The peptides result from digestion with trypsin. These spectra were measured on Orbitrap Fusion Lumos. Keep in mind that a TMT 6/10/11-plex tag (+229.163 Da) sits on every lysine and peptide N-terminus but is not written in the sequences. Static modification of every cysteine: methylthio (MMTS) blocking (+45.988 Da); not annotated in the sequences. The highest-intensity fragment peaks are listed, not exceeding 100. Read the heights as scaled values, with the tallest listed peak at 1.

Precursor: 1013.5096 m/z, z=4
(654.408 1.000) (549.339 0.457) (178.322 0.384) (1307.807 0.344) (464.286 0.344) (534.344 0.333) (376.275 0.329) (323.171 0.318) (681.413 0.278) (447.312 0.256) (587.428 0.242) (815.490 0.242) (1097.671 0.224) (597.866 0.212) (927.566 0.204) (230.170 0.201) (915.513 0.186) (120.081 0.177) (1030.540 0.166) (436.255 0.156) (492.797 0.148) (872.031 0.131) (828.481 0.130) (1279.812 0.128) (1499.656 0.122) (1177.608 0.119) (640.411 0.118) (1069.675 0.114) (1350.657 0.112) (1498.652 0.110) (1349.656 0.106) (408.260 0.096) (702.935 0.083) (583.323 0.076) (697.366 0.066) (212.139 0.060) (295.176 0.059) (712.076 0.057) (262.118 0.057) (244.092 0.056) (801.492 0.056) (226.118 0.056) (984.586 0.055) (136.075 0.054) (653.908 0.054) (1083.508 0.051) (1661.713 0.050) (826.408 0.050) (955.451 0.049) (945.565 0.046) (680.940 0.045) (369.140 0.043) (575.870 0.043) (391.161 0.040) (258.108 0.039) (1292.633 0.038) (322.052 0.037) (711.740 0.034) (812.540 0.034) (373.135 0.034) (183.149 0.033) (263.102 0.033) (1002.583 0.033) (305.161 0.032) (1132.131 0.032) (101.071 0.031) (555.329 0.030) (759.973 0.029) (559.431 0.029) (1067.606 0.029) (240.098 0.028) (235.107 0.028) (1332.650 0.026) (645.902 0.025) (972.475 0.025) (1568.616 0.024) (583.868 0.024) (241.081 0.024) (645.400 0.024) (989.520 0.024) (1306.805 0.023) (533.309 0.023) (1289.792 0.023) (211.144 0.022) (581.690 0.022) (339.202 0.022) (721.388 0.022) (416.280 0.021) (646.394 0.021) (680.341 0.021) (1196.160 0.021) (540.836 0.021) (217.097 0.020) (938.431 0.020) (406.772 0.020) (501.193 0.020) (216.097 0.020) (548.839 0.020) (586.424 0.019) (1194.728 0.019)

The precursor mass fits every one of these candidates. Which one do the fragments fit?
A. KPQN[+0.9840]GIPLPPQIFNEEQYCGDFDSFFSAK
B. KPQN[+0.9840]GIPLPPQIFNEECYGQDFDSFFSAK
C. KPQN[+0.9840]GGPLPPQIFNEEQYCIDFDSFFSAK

A, i.e. KPQN[+0.9840]GIPLPPQIFNEEQYCGDFDSFFSAK. Count the b and y ions that match: 30 for A, 27 for B and 16 for C.

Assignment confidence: 99%
Fragment annotation:
- 376.28: y1
- 447.31: y2
- 534.34: y3
- 681.41: y4
- 828.48: y5
- 915.51: y6
- 1030.54: y7
- 1177.61: y8
- 1292.63: y9
- 1349.66: y10
- 1498.65: y11
- 1661.71: y12
- 587.43: b1
- 812.54: b3
- 406.77: b3(2+)
- 927.57: b4
- 464.29: b4(2+)
- 984.59: b5
- 492.80: b5(2+)
- 1097.67: b6
- 549.34: b6(2+)
- 1194.73: b7
- 597.87: b7(2+)
- 1307.81: b8
- 654.41: b8(2+)
- 702.94: b9(2+)
- 815.49: b11(2+)
- 872.03: b12(2+)
- 945.57: b13(2+)
- 1002.58: b14(2+)
- 1289.79: b8-18
- 645.40: b8-18(2+)
- 559.43: a1
- 1069.68: a6
- 1279.81: a8
- 183.15: internal-IP-28
- 211.14: internal-IP
- 216.10: internal-QN[+0.9840]-28
- 217.10: internal-SF-18
- 226.12: internal-PQ
- 235.11: internal-SF
- 240.10: internal-EQ-18
- 244.09: internal-QN[+0.9840]
- 258.11: internal-EQ
- 262.12: internal-FN
- 263.10: internal-DF
- 322.05: internal-CGD
- 323.17: internal-PPQ
- 339.20: internal-PQI
- 373.14: internal-NEE
- 391.16: internal-FNE
- 436.26: internal-LPPQ
- 501.19: internal-NEEQ
- 533.31: internal-PLPPQ
- 583.32: internal-PPQIF
- 646.39: internal-PLPPQI
- 697.37: internal-PPQIFN
- 101.07: imm(Q)
- 120.08: imm(F)
- 136.08: imm(Y)
- 230.17: whole tag
- 645.90: b8-18(2+)+i
- 1350.66: y10+i
- 1499.66: y11+i